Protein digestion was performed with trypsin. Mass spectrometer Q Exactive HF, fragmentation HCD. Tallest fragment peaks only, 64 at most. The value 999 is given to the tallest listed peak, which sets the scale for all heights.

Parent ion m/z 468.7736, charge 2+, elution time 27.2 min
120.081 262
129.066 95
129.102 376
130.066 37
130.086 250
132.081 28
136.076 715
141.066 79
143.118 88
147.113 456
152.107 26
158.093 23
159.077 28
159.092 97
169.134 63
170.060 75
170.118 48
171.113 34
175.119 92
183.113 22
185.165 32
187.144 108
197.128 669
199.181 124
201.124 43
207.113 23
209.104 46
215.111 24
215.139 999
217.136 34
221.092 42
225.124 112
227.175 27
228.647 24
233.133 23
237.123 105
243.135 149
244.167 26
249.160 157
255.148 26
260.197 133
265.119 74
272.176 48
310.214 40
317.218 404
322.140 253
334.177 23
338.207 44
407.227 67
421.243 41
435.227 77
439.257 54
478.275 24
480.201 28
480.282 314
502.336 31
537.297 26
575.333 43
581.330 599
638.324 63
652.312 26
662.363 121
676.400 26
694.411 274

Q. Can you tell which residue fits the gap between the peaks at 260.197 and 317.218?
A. The residue matching the gap of 57.021 is glycine (G), residue mass 57.021.

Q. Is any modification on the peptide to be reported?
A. No.

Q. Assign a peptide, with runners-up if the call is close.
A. {"ELITYGLK": 0.99}

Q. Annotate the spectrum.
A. 147.113 y1, 260.197 y2, 317.218 y3, 480.282 y4, 581.330 y5, 694.411 y6, 243.135 b2, 129.102 y1-H2O, 130.086 y1-NH3, 676.400 y6-H2O, 225.124 b2-H2O, 338.207 b3-H2O, 439.257 b4-H2O, 215.139 a2, 143.118 internal GL-CO, 171.113 internal GL, 199.181 internal LI-CO, 221.092 internal YG, 227.175 internal LI, 237.123 internal TY-CO, 265.119 internal TY, 322.140 internal TYG, 334.177 internal YGL, 435.227 internal ITYG, 136.076 Imm-Y

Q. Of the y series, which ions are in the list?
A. y1, y2, y3, y4, y5 and y6.

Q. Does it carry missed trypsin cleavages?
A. Missed sites: 0.

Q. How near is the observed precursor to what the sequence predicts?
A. Calculated m/z 468.7737 implies an error of -0.1 ppm.

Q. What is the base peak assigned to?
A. At m/z 215.139 the ion is a2, which denotes the first 2 residues (EL), charge 1+, minus CO.